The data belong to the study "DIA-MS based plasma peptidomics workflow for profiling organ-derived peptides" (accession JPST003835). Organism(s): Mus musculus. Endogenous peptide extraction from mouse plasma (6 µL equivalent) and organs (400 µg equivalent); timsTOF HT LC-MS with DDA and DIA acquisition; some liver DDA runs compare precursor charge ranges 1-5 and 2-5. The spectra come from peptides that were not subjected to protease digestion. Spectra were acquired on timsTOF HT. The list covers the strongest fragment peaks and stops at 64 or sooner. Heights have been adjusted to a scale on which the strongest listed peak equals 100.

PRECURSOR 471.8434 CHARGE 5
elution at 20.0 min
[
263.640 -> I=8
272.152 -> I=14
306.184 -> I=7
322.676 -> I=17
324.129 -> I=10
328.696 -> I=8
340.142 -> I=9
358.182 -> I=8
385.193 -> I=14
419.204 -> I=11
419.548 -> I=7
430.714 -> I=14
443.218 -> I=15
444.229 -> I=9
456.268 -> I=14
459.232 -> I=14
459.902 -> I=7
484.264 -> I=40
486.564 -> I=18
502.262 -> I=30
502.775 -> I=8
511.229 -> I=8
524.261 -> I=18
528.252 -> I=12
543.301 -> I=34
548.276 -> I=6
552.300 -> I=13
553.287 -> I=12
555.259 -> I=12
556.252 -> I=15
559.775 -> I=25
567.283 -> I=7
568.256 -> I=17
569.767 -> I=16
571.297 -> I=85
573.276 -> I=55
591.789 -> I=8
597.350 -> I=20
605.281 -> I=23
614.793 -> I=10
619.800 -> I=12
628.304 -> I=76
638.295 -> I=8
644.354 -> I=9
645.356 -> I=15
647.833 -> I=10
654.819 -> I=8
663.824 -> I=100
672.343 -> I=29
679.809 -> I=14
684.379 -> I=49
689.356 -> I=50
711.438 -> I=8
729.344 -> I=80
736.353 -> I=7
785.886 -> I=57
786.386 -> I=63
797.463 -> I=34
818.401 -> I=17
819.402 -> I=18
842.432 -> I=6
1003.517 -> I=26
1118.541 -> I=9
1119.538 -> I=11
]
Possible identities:
- TSNRNVILMAHDGKEHRFMV | very strong, 99%
Mods: none; Elemental formula: C100H163N33O29S2; Calculated monoisotopic mass: 2354.1736 Da; Precursor error: +3.0 ppm; Explained intensity: 60%; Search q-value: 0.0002; Neutral mass: 2354.181 Da
Fragment annotation:
[
263.640 -> I=8 [?]
272.152 -> I=14 [?]
306.184 -> I=7 [?]
322.676 -> I=17 [?]
324.129 -> I=10 [AHD internal]
328.696 -> I=8 [?]
340.142 -> I=9 [MAH internal]
358.182 -> I=8 [SNR internal]
385.193 -> I=14 [NRN internal]
419.204 -> I=11 [y10 3+]
419.548 -> I=7 [?]
430.714 -> I=14 [?]
443.218 -> I=15 [?]
444.229 -> I=9 [?]
456.268 -> I=14 [?]
459.232 -> I=14 [b4]
459.902 -> I=7 [?]
484.264 -> I=40 [NRNV internal]
486.564 -> I=18 [y12 3+]
502.262 -> I=30 [y8 2+]
502.775 -> I=8 [?]
511.229 -> I=8 [?]
524.261 -> I=18 [y13 3+]
528.252 -> I=12 [?]
543.301 -> I=34 [?]
548.276 -> I=6 [?]
552.300 -> I=13 [y4]
553.287 -> I=12 [?]
555.259 -> I=12 [b5-H2O]
556.252 -> I=15 [b5-NH3]
559.775 -> I=25 [y9 2+]
567.283 -> I=7 [?]
568.256 -> I=17 [?]
569.767 -> I=16 [?]
571.297 -> I=85 [?]
573.276 -> I=55 [b5]
591.789 -> I=8 [?]
597.350 -> I=20 [?]
605.281 -> I=23 [?]
614.793 -> I=10 [?]
619.800 -> I=12 [?]
628.304 -> I=76 [y10 2+]
638.295 -> I=8 [?]
644.354 -> I=9 [?]
645.356 -> I=15 [?]
647.833 -> I=10 [?]
654.819 -> I=8 [y11-H2O 2+]
663.824 -> I=100 [y11 2+]
672.343 -> I=29 [b6]
679.809 -> I=14 [?]
684.379 -> I=49 [?]
689.356 -> I=50 [y5]
711.438 -> I=8 [?]
729.344 -> I=80 [y12 2+]
736.353 -> I=7 [?]
785.886 -> I=57 [y13 2+]
786.386 -> I=63 [y13 2+ isotope]
797.463 -> I=34 [?]
818.401 -> I=17 [y6]
819.402 -> I=18 [y6 isotope]
842.432 -> I=6 [y14 2+]
1003.517 -> I=26 [y8]
1118.541 -> I=9 [y9]
1119.538 -> I=11 [y9 isotope]
]